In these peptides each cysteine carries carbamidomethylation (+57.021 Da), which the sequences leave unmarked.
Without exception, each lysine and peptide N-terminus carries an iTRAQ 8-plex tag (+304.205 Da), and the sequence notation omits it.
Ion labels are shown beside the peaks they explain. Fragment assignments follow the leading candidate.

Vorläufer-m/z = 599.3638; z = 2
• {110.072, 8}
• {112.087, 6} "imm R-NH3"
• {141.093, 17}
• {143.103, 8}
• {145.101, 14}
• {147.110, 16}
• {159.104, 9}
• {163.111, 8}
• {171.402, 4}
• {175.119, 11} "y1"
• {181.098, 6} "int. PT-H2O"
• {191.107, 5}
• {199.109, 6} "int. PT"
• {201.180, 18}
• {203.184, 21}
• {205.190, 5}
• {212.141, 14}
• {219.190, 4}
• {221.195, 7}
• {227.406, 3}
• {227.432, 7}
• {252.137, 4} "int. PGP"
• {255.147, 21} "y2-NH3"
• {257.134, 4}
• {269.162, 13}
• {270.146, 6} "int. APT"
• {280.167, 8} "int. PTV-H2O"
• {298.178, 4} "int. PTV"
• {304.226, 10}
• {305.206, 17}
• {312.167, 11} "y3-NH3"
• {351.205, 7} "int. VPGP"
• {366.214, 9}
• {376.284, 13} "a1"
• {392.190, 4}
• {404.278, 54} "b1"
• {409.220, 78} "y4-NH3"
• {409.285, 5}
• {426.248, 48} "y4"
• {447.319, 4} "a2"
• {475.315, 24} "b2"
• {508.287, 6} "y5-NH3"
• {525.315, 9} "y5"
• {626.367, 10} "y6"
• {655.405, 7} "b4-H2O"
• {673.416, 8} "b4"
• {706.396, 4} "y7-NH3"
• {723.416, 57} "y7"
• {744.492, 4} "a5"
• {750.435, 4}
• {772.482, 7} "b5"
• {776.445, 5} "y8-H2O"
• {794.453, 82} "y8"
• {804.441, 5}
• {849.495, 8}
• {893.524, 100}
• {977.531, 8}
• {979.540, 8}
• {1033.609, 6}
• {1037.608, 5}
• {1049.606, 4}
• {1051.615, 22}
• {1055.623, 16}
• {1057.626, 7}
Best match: VAPTVPGPR
Chance of being right: 99%
Chemical formula: C47[13C]7H92N15[15N]O14 | Precursor error: -4.5 ppm | Matched intensity: 55% | Cleavages seen: 6 of 8 | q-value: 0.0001 | Source protein: Gamma-tubulin complex component (TUBGCP2, A0A452ELP4) | Organism: Capra hircus | Measured neutral mass: 1196.713 Da | Residues the ladder does not order: P6-P8

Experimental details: The sample originates from Capra hircus. Conditions of this sample: strain: Anhui white goat; material: ovary; itraq mix: prepubertal and pubertal ovaries. Cleavage enzyme: trypsin. Instrument | Q Exactive HF.